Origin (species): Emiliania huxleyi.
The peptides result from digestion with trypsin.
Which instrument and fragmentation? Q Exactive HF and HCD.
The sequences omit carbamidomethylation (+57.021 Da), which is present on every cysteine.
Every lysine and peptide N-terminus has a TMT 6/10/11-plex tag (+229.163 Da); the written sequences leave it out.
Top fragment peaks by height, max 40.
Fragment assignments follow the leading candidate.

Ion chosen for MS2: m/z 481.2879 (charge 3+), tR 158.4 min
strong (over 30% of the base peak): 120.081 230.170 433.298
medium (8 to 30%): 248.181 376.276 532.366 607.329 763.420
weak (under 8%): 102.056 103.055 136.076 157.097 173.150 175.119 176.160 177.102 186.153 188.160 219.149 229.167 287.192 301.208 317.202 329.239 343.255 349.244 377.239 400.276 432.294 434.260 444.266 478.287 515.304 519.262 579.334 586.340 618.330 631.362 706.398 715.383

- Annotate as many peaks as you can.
  * 376.28 = y1
* 433.30 = y2
* 532.37 = y3
* 377.24 = b1
* 478.29 = b2
* 607.33 = b3
* 706.40 = b4
* 763.42 = b5
* 349.24 = a1
* 579.33 = a3
* 157.10 = VG internal
* 102.06 = imm. E
* 120.08 = imm. F
* 230.17 = intact tag

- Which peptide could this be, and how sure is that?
  1. FTEVGFVGK [99%]

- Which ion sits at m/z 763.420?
  Assignment for m/z 763.420: b5, i.e. the first 5 residues (FTEVG), charge 1+.